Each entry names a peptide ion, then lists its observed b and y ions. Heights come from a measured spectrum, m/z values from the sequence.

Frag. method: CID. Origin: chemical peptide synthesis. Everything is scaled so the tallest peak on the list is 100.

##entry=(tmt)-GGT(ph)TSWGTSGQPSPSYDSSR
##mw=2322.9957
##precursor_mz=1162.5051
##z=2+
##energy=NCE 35
344.213  2 = b(2) / 349.183  19 = y(3) / 464.210  5 = y(4) / 525.227  10 = b(3) / 562.254  2 = y(10)++ / 626.275  3 = b(4) / 627.273  5 = y(5) / 634.281  1 = y(12)++
684.805  1 = y(13)++ / 713.307  4 = b(5) / 714.305  2 = y(6) / 811.358  39 = y(7) / 849.871  3 = y(16)++ / 898.390  7 = y(8) / 899.386  5 = b(6) / 900.395  8 = y(17)++
956.408  9 = b(7) / 990.902  5 = y(18)++ / 995.443  100 = y(9) / 1019.413  4 = y(19)++ / 1057.455  7 = b(8) / 1123.501  8 = y(10) / 1144.487  72 = b(9) / 1180.523  14 = y(11)
1201.509  2 = b(10) / 1267.555  19 = y(12) / 1329.567  34 = b(11) / 1368.603  7 = y(13) / 1425.624  33 = y(14) / 1426.620  12 = b(12) / 1513.652  2 = b(13) / 1610.705  3 = b(14)
1611.703  16 = y(15) / 1698.735  15 = y(16) / 1799.783  34 = y(17) / 1860.800  4 = b(16) / 1975.827  11 = b(17) / 1980.797  3 = y(18)

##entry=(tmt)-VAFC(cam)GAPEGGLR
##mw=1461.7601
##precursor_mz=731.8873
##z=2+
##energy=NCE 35
329.239  44 = b(1) / 345.224  1 = y(3) / 400.276  38 = b(2) / 402.246  61 = y(4) / 531.289  1 = y(5) / 532.253  2 = y(10)++ / 547.344  27 = b(3) / 567.772  7 = y(11)++
628.341  36 = y(6) / 699.378  24 = y(7) / 707.375  22 = b(4) / 756.400  32 = y(8) / 764.396  22 = b(5) / 835.433  88 = b(6) / 916.431  47 = y(9) / 932.486  1 = b(7)
1061.529  61 = b(8) / 1063.499  47 = y(10) / 1118.550  7 = b(9) / 1134.536  100 = y(11) / 1175.572  9 = b(10) / 1288.656  14 = b(11)

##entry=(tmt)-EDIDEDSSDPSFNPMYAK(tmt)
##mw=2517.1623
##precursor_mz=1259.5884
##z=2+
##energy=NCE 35
359.213  2 = b(1) / 376.276  5 = y(1) / 447.313  7 = y(2) / 474.240  16 = b(2) / 587.324  4 = b(3) / 610.376  8 = y(3) / 702.351  30 = b(4) / 741.417  1 = y(4)
831.393  9 = b(5) / 838.469  33 = y(5) / 946.420  47 = b(6) / 952.512  13 = y(6) / 1033.452  4 = b(7) / 1099.581  3 = y(7) / 1120.484  3 = b(8) / 1186.613  2 = y(8)
1235.511  100 = b(9) / 1283.666  86 = y(9) / 1398.693  3 = y(10) / 1419.596  2 = b(11) / 1485.724  2 = y(11) / 1566.665  3 = b(12) / 1572.757  14 = y(12) / 1680.707  6 = b(13)
1687.783  2 = y(13) / 1816.826  4 = y(14) / 1908.801  1 = b(15)

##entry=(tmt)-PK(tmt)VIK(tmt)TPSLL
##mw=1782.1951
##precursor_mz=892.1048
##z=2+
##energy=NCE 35
429.271  3 = y(4) / 500.834  1 = y(7)++ / 530.318  3 = y(5) / 627.449  47 = b(5)++ / 677.973  100 = b(6)++ / 684.481  17 = b(2) / 726.499  2 = b(7)++ / 770.016  77 = b(8)++
783.549  23 = b(3) / 826.558  97 = b(9)++ / 887.576  1 = y(6) / 896.633  6 = b(4) / 1000.660  13 = y(7) / 1099.729  9 = y(8) / 1253.891  6 = b(5) / 1354.939  9 = b(6)
1456.987  1 = y(9)

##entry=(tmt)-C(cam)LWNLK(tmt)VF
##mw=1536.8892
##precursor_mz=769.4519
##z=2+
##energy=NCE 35
265.155  10 = y(2) / 390.201  22 = b(1) / 425.273  15 = y(5)++ / 503.285  16 = b(2) / 574.855  16 = y(7)++ / 622.413  48 = y(3) / 637.378  100 = b(6)++ / 686.912  82 = b(7)++
689.364  25 = b(3) / 735.497  12 = y(4) / 803.407  19 = b(4) / 849.540  25 = y(5) / 916.491  18 = b(5) / 1035.619  25 = y(6) / 1148.703  13 = y(7) / 1273.749  1 = b(6)

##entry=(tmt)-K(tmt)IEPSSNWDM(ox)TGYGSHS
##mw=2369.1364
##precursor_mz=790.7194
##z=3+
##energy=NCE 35
243.109  3 = y(2) / 294.218  2 = b(1)++ / 330.141  1 = y(3) / 350.760  3 = b(2)++ / 387.162  5 = y(4) / 415.281  28 = b(3)++ / 463.807  2 = b(4)++ / 507.323  5 = b(5)++
550.226  6 = y(5) / 578.722  1 = y(10)++ / 587.428  7 = b(1) / 607.247  6 = y(6) / 607.861  17 = b(7)++ / 635.743  1 = y(11)++ / 700.512  11 = b(2) / 708.295  7 = y(7)
722.775  6 = y(13)++ / 758.414  100 = b(9)++ / 771.302  3 = y(14)++ / 829.555  11 = b(3) / 831.932  7 = b(10)++ / 855.330  9 = y(8) / 882.456  9 = b(11)++ / 910.966  12 = b(12)++
926.608  1 = b(4) / 970.357  5 = y(9) / 992.498  12 = b(13)++ / 1013.640  2 = b(5) / 1021.009  15 = b(14)++ / 1064.525  17 = b(15)++ / 1100.672  2 = b(6) / 1156.436  2 = y(10)
1214.714  2 = b(7) / 1270.479  1 = y(11) / 1541.596  3 = y(14)

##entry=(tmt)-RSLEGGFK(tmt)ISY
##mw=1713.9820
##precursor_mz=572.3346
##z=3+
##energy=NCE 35
182.081  9 = y(1) / 193.639  7 = b(1)++ / 237.155  7 = b(2)++ / 269.113  22 = y(2) / 293.697  7 = b(3)++ / 358.219  58 = b(4)++ / 382.197  4 = y(3) / 386.271  16 = b(1)
415.240  13 = b(6)++ / 443.765  7 = y(5)++ / 472.276  9 = y(6)++ / 473.303  100 = b(2) / 488.774  18 = b(7)++ / 500.787  7 = y(7)++ / 586.387  4 = b(3) / 667.403  60 = b(8)++
715.430  51 = b(4) / 723.945  56 = b(9)++ / 739.455  60 = y(4) / 767.461  18 = b(10)++ / 772.451  9 = b(5) / 829.473  4 = b(6) / 886.524  4 = y(5) / 943.545  4 = y(6)
976.541  4 = b(7) / 1000.567  27 = y(7) / 1242.693  2 = y(9)

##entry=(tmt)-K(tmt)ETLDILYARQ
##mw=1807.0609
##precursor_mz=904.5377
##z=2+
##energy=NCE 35
374.215  2 = y(3) / 523.318  23 = b(5)++ / 537.278  5 = y(4) / 579.860  10 = b(6)++ / 587.428  13 = b(1) / 611.327  1 = y(10)++ / 636.402  25 = b(7)++ / 650.362  4 = y(5)
716.471  11 = b(2) / 717.934  19 = b(8)++ / 753.453  12 = b(9)++ / 763.446  94 = y(6) / 817.518  20 = b(3) / 831.503  57 = b(10)++ / 878.473  9 = y(7) / 930.602  5 = b(4)
991.557  3 = y(8) / 1045.629  100 = b(5) / 1092.605  9 = y(9) / 1158.714  9 = b(6) / 1221.647  10 = y(10) / 1271.797  9 = b(7) / 1434.861  4 = b(8) / 1505.898  5 = b(9)

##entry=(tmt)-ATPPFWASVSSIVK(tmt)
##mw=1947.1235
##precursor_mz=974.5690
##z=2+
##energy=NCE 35
301.207  12 = b(1) / 376.276  28 = y(1) / 402.255  36 = b(2) / 474.800  2 = y(7)++ / 475.344  25 = y(2) / 588.428  9 = y(3) / 675.460  17 = y(4) / 676.892  3 = y(10)++
725.419  3 = y(11)++ / 743.429  20 = b(5) / 762.492  45 = y(5) / 773.945  100 = y(12)++ / 824.469  6 = y(13)++ / 861.561  15 = y(6) / 929.508  17 = b(6) / 948.593  38 = y(7)
1000.545  14 = b(7) / 1019.630  37 = y(8) / 1087.577  9 = b(8) / 1186.646  9 = b(9) / 1205.709  22 = y(9) / 1273.678  7 = b(10) / 1352.778  6 = y(10) / 1360.710  4 = b(11)
1449.830  18 = y(11) / 1473.794  7 = b(12) / 1546.883  76 = y(12) / 1572.862  14 = b(13) / 1647.931  11 = y(13)

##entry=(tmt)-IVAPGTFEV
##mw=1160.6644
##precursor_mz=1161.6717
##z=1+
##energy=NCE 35
343.254  8 = b(1) / 442.323  33 = b(2) / 513.360  66 = b(3) / 610.413  2 = b(4) / 649.319  56 = y(6) / 667.434  8 = b(5) / 720.356  19 = y(7) / 768.482  18 = b(6)
819.425  5 = y(8) / 915.550  23 = b(7) / 1044.593  100 = b(8)

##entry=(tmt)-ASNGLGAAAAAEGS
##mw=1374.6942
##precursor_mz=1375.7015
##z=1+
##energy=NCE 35
502.282  9 = b(3) / 559.304  13 = b(4) / 672.388  24 = b(5) / 729.409  33 = b(6) / 800.446  57 = b(7) / 871.484  71 = b(8) / 942.521  80 = b(9) / 1013.558  84 = b(10)
1075.501  1 = y(13) / 1084.595  63 = b(11) / 1213.637  100 = b(12) / 1270.659  33 = b(13)

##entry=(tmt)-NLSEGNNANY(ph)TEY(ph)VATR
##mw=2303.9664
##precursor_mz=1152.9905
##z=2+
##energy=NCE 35
344.213  28 = b(1) / 347.204  14 = y(3) / 446.272  25 = y(4) / 457.297  57 = b(2) / 544.329  41 = b(3) / 638.736  2 = y(9)++ / 673.372  100 = b(4) / 674.255  24 = y(10)++
689.302  35 = y(5) / 730.393  20 = b(5) / 731.276  3 = y(11)++ / 816.808  5 = y(13)++ / 818.344  12 = y(6) / 844.436  52 = b(6) / 881.329  6 = y(14)++ / 919.392  52 = y(7)
924.846  3 = y(15)++ / 958.479  53 = b(7) / 981.388  4 = y(16)++ / 1029.516  49 = b(8) / 1143.559  28 = b(9) / 1162.422  17 = y(8) / 1276.465  35 = y(9) / 1347.502  43 = y(10)
1386.589  31 = b(10) / 1461.545  34 = y(11) / 1487.636  8 = b(11) / 1575.588  14 = y(12) / 1616.679  32 = b(12) / 1632.609  81 = y(13) / 1761.652  8 = y(14) / 1848.684  33 = y(15)
1859.709  13 = b(13) / 1958.777  15 = b(14) / 1961.768  14 = y(16)